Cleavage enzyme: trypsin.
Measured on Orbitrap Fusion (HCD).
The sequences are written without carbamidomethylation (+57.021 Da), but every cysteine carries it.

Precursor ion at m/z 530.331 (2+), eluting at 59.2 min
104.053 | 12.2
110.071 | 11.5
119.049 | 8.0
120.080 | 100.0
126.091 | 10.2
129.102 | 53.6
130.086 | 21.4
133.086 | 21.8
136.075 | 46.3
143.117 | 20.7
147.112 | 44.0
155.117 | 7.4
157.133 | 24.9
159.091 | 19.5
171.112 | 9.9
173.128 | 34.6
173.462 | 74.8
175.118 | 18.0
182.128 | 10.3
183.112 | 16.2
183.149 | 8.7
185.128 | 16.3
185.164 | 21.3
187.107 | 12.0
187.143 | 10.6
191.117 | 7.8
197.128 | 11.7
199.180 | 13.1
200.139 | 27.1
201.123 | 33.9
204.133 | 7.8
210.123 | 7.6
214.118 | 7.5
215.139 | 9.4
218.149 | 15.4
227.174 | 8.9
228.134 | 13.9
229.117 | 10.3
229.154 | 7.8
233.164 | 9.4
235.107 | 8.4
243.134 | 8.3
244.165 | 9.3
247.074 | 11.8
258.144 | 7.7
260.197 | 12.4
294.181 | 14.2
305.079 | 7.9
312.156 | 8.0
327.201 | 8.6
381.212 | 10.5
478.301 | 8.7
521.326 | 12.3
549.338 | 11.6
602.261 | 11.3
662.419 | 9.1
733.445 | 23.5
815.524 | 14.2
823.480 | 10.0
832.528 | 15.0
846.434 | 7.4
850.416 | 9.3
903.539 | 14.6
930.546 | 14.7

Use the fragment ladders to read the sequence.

Neutral mass 1058.647 Da (precursor m/z 530.331, 2+).

y series read C-terminus first; origin at water plus a proton (19.018):
y1 147.112: +128.094 = K
y2 294.181: +147.069 = F
y4 478.301: +184.120 = possibly A + L/I
y5 549.338: +71.037 = A
y6 662.419: +113.081 = L/I
y8 832.528: +170.109 = possibly A + V, or G + L/I
How far from the last y ion to MH+? 227.13 = possibly A + R, or L/I + N, or Q + V

Beginning at a proton (1.007), read the b ions from the N-terminus:
b2 228.134: +227.127 = possibly A + R, or L/I + N, or Q + V
b3 327.201: +99.067 = V

Joining the ladders at b 327.201 and y 662.419: 71.04 = A

Result: {227.127}VALA{184.120}FK, incomplete where a mass is shown. L = Leu or Ile.

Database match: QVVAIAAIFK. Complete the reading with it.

- QV: calculated 227.127, observed 227.127
- AI: calculated 184.121, observed 184.120
Its calculated mass is 1058.649 Da, and the precursor gives 1058.647.

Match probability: 0.99
Interpreted peaks: 120.080 = imm F, 129.102 = y1-H2O, 130.086 = y1-NH3, 147.112 = y1, 200.139 = a2, 210.123 = b2-H2O, 228.134 = b2, 294.181 = y2, 327.201 = b3, 381.212 = b4-NH3, 478.301 = y4, 521.326 = prec-H2O^2, 549.338 = y5, 662.419 = y6, 832.528 = y8